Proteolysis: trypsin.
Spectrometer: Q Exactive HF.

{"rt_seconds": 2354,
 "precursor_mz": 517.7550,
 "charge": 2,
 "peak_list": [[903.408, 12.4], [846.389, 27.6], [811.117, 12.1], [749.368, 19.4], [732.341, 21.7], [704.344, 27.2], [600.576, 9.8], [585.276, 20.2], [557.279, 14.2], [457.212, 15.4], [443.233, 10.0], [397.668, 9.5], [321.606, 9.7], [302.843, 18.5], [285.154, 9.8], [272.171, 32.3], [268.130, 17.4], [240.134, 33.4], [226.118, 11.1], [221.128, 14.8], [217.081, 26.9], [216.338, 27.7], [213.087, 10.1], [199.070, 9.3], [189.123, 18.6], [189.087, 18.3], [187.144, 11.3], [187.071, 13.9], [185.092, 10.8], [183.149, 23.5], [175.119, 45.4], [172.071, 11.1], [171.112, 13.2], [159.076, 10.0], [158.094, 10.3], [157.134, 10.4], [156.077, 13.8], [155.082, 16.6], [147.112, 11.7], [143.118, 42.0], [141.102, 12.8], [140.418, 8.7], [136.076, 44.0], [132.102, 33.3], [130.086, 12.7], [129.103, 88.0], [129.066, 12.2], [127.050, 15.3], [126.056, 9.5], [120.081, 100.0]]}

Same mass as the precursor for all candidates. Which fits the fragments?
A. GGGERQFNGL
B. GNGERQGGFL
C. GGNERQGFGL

Option A: GGGERQFNGL. Matched fragment ions of the b and y series: 8 for A, 3 for B and 4 for C.

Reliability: 0.99
Annotation: 120.081: Imm-F | 132.102: y_1 | 846.389: b_8 | 704.344: a_7 | 732.341: b_7 | 585.276: b_6 | 189.123: y_2 | 457.212: b_5 | 557.279: a_6 | 171.112: y_2-18 | 903.408: b_9 | 172.071: b_3 | 285.154: y_3-18